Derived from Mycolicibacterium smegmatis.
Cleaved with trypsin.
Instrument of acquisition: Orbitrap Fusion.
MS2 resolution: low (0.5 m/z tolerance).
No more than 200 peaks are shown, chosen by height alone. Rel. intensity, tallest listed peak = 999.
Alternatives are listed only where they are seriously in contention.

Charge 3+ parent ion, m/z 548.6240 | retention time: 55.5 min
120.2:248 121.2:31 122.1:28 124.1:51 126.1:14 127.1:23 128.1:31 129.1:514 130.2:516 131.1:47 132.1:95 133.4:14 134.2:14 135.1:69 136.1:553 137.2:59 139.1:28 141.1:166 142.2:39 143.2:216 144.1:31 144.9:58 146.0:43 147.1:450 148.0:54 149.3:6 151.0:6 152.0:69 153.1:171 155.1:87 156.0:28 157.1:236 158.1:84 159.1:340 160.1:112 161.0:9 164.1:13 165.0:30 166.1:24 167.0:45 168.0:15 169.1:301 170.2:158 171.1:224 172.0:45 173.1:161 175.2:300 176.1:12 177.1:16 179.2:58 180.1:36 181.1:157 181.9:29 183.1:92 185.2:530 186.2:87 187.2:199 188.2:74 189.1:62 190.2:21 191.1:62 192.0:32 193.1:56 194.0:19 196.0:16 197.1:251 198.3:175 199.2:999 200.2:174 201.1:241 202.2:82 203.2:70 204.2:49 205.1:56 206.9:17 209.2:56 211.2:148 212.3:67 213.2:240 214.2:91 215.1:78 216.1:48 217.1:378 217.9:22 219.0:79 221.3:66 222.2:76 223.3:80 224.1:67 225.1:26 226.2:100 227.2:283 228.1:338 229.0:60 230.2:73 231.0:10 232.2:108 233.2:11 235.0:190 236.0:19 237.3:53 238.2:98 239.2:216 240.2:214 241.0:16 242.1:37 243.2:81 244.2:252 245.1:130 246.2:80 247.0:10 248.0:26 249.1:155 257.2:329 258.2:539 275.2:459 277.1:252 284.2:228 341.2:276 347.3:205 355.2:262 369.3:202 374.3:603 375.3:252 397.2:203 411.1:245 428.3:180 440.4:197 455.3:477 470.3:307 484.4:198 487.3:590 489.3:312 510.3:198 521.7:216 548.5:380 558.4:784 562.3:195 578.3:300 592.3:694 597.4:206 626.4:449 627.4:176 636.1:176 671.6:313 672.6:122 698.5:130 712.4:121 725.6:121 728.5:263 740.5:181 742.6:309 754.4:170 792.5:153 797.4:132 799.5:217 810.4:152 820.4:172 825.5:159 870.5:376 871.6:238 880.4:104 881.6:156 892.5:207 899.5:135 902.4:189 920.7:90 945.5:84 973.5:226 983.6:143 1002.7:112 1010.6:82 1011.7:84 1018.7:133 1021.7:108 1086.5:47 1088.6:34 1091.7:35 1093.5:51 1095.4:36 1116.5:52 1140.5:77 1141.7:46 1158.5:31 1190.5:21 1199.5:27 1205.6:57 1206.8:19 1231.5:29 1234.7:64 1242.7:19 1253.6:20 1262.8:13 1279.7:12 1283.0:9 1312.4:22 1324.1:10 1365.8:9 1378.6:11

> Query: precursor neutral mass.
A neutral mass of 1642.850 Da follows from (m/z − 1.00728) × 3.

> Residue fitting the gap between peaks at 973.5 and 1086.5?
Delta = 113.0; match: leucine or isoleucine (L/I) (residue mass 113.1).

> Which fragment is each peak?
y1+ +K: 147.1
y2+ +Q: 275.2
y3+ +V: 374.3
y4+ +L: 487.3
y5+ +A: 558.4
y6+ +I: 671.6
y7+ +A: 742.6
y9+ +FE: 1018.7
y10++ +H: 578.3
b4+: 489.3
b5+ +H: 626.4
b7+ +FE: 902.4
b8+ +A: 973.5
b9+ +I: 1086.5
b11++ +AL: 636.1
y1-H2O+: 129.1
y1-NH3+: 130.2
y2-H2O+: 257.2
y2-NH3+: 258.2
b10-NH3+: 1140.5
a3+: 347.3
y4++ or b2-H2O+: 244.2
immonium F: 120.2
b5+ 13C: 627.4
y6+ 13C: 672.6

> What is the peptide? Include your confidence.
- M(+15.99)NLNHFEAIALVQK - 99%

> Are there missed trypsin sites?
Missed sites: 0.

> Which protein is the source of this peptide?
Triosephosphate isomerase (tpiA, A0QWW4), residues 13 to 26.

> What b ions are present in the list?
b4, b5, b7, b8, b9 and b11.